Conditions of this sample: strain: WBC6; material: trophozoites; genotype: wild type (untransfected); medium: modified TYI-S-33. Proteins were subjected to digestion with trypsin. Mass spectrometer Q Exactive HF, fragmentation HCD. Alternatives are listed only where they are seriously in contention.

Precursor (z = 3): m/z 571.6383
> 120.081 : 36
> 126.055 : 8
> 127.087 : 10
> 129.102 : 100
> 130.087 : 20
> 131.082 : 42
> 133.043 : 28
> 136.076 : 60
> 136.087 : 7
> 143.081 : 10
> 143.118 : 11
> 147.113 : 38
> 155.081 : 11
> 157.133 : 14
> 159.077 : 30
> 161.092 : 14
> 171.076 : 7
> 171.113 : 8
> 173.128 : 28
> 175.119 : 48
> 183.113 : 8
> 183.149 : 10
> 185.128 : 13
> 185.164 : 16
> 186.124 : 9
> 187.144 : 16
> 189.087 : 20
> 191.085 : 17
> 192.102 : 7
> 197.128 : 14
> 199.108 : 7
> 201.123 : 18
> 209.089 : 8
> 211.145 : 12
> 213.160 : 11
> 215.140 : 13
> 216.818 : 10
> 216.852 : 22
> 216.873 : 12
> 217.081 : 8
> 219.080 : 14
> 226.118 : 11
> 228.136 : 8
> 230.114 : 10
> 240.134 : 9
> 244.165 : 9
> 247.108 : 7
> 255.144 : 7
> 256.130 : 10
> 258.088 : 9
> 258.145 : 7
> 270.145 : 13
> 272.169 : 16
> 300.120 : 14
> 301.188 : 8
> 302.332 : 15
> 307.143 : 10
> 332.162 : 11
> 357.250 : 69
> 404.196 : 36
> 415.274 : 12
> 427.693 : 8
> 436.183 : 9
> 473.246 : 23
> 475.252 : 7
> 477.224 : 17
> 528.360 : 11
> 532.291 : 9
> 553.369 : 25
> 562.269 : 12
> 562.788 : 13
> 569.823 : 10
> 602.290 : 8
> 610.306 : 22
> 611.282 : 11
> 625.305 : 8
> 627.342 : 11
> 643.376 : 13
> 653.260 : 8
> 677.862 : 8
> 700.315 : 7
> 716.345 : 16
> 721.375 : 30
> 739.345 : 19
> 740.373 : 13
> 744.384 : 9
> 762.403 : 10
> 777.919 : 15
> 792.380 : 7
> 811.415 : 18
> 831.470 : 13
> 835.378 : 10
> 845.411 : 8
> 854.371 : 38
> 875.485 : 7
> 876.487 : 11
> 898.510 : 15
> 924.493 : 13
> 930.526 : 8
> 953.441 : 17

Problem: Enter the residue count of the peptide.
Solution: 16 residues in total.

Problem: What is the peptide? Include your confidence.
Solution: SALSTDHAVSVLKPC[Carbamidomethyl]K, 99%

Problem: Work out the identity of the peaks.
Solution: [(129.102, "y1-18"), (130.087, "y1-17"), (131.082, "a2"), (133.043, "Imm-C(cam)"), (147.113, "y1"), (159.077, "b2"), (244.165, "a3"), (307.143, "y2"), (404.196, "y3"), (532.291, "y4"), (569.823, "y10(2+)"), (627.342, "y11(2+)"), (677.862, "y12(2+)"), (721.375, "y13(2+)"), (777.919, "y14(2+)"), (831.470, "y7")]

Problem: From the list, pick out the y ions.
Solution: y1, y2, y3, y4, y7, y10, y11, y12, y13 and y14.

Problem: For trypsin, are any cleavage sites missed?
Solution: None were missed.